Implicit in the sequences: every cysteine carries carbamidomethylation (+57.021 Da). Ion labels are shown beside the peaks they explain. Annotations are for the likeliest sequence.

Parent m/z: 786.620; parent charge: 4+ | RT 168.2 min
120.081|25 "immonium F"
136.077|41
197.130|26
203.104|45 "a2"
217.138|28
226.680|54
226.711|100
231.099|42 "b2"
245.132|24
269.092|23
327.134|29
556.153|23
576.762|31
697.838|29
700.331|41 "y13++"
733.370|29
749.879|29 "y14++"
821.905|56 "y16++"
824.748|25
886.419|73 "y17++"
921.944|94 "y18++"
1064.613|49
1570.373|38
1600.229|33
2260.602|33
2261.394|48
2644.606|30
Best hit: TEQGGAHFSVSSLAEGSVTSVGSVNPAENFR with a sodium ion in place of a proton (+21.982 Da); the site is not settled
Conf.: 40%
Observed mass: 3142.451 Da

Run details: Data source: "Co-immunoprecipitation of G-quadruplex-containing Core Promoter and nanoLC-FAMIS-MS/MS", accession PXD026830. This sample is of Homo sapiens origin. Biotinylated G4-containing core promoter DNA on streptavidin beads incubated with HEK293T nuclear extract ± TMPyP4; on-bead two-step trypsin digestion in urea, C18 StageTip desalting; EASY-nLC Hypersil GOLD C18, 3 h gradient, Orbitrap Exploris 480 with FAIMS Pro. The proteins had been digested by trypsin. Tandem mass spectra were obtained on Orbitrap Exploris 480 by means of HCD fragmentation.